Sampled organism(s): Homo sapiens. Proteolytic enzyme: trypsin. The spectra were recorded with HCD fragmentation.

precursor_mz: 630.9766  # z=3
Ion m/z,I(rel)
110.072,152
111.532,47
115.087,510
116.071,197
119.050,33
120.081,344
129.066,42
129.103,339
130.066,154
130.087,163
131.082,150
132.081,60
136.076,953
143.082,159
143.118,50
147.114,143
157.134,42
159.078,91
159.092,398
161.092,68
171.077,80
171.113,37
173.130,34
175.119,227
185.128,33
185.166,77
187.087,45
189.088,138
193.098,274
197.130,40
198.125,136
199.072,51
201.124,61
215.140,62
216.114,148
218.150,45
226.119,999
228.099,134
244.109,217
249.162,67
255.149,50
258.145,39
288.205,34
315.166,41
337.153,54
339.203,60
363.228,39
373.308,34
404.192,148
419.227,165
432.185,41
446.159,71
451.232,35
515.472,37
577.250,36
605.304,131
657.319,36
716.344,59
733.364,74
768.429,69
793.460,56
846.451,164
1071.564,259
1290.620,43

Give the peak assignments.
{"y1 +K": 147.114, "y2 +A": 218.150, "y4 +SN": 419.227, "y5 +W": 605.304, "y6 +Q": 733.364, "y7 +I": 846.451, "y9 +PQ": 1071.564, "b2 +ST": 189.088, "b4 +GW": 432.185, "y1-H2O": 129.103, "y1-NH3": 130.087, "y2-NH3": 201.124, "y3-NH3": 315.166, "y6-NH3": 716.344, "b2-H2O": 171.077, "b3-H2O": 228.099, "a2": 161.092, "a4": 404.192, "int(PQI)": 339.203, "int(PQPQ)": 451.232, "imm. Y": 136.076, "imm. W": 159.092}

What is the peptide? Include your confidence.
* STGWYPQPQIQWSNAK (99%)

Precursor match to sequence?
Referenced to the computed m/z of 630.9760, the error is +1.0 ppm.